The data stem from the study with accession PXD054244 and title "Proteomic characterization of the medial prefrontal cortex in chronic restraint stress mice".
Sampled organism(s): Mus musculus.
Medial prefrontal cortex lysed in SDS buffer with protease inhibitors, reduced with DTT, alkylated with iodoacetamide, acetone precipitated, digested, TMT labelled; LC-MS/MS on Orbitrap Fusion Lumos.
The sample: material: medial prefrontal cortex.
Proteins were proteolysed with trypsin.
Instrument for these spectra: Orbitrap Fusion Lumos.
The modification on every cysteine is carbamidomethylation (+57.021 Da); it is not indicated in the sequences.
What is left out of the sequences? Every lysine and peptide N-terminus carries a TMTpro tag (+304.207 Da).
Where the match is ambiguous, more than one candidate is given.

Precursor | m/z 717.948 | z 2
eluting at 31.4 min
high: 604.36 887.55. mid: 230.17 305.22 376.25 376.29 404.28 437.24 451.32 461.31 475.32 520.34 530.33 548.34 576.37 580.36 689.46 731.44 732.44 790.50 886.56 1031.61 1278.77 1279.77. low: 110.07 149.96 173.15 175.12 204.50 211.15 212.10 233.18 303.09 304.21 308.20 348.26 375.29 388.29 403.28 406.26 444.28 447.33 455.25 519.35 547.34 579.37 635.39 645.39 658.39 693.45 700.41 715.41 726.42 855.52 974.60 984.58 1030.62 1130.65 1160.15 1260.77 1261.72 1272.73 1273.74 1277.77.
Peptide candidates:
  VGSPPLEK (confidence 99%)
Theoretical neutral mass: 1433.8739 Da
Matched intensity: 46%
Backbone bonds with an ion: 7 of 7
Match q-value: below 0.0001
Observed mass: 1433.881 Da
Order not fixed by the main ion series: none
Annotation:
ion	m/z
intact tag	305.22
int PPL	308.20
a1+	376.29
b1+	404.28
int PPLE	437.24
y5++	444.28
y1+	451.32
b2+	461.31
a3+	520.34
b3-H2O+	530.33
b3+	548.34
y2+	580.36
b4+	645.39
y3+	693.45
y4+	790.50
b6+	855.52
y5+	887.55
y6+	974.60
b7+	984.58
y7+	1031.61